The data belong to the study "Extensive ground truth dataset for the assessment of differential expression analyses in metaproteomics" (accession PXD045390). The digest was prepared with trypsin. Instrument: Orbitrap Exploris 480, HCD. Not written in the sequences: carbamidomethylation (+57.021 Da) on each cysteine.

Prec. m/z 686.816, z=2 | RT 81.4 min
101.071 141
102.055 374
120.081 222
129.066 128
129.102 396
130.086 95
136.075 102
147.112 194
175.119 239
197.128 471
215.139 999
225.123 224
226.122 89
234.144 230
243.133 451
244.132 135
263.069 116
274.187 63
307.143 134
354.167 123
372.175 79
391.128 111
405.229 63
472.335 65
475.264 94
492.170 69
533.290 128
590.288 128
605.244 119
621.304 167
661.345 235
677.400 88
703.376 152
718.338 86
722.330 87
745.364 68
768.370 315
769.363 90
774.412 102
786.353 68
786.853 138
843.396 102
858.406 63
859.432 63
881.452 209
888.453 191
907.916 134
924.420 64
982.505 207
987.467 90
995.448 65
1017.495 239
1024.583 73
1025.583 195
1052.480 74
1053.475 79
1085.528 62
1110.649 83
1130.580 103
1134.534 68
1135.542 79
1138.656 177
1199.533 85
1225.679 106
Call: M(ox)DQTLFSNLCK
Est. probability: 99%
Modified residues: oxidation on M1
Molecular formula: C57H93N15O20S2
Explained intensity: 24%
Backbone bonds with an ion: 7 of 10
Measured neutral mass: 1371.617 Da
Matched peaks: imm(Q) at 101.071, imm(F) at 120.081, y1-H2O at 129.102, y1-NH3 at 130.086, y1 at 147.112, b2 at 263.069, y2 at 307.143, b3 at 391.128, b4 at 492.170, y5 at 621.304, y6 at 768.370, y7 at 881.452, y8 at 982.505
Probable second peptide in the scan: ELIENALDAGATR [z=2] - y1 at 175.119, b2 at 243.133, y5 at 475.264, y6 at 590.288, y7 at 703.376, y8 at 774.412, y9 at 888.453, y10 at 1017.495, y11 at 1130.580